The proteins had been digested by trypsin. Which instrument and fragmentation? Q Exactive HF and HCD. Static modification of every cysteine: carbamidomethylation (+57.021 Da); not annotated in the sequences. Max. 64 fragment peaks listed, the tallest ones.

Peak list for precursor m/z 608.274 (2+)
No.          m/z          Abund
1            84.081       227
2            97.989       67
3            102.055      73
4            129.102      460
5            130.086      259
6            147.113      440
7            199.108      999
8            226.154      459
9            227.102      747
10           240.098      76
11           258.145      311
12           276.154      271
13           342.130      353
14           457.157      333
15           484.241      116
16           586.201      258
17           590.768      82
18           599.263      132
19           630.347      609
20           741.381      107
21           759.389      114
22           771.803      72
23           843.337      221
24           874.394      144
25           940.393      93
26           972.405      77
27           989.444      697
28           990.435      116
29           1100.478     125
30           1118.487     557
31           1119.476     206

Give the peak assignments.
84.081 (imm. K-NH3), 102.055 (imm. E), 129.102 (y1-H2O), 130.086 (y1-NH3), 147.113 (y1), 199.108 (a2), 226.154 (internal PK), 227.102 (b2), 258.145 (y2-H2O), 276.154 (y2), 342.130 (b3), 457.157 (b4), 484.241 (internal EPKE), 586.201 (b5), 599.263 (precursor-H2O^2), 630.347 (y5), 741.381 (y6-H2O), 759.389 (y6), 940.393 (b8), 989.444 (y8), 1100.478 (y9-H2O), 1118.487 (y9)

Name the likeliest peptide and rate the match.
PEDDEPKEEK
Probability correct: 99%

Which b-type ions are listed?
b2, b3, b4, b5 and b8.